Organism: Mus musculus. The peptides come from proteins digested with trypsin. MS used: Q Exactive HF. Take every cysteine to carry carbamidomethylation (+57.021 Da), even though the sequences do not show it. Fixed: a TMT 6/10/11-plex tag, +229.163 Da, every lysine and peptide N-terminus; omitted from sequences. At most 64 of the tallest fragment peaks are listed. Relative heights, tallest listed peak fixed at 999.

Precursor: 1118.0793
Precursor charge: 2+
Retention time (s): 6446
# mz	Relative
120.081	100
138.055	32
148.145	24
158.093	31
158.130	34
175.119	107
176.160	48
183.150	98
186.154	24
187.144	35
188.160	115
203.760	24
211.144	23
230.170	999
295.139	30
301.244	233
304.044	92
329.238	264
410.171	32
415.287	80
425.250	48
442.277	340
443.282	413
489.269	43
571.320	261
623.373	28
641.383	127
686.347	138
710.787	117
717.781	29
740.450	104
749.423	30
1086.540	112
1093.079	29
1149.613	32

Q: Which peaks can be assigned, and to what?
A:
120.081  imm. F
158.093  y1-NH3
175.119  y1
183.150  internal PL-CO
211.144  internal PL
230.170  cleaved tag
301.244  a1
329.238  b1
410.171  internal FFD
415.287  a2
425.250  y4-NH3
442.277  y4
443.282  b2
571.320  y5
623.373  b4-H2O
641.383  b4
686.347  y6
740.450  b5
1086.540  y10
1149.613  b8

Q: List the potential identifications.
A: VNPTVFFDITADDEPLGR
ID confidence: 99%

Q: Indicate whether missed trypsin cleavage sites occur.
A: No.

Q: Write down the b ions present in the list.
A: b1, b2, b4, b5 and b8.

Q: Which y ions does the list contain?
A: y1, y4, y5, y6 and y10.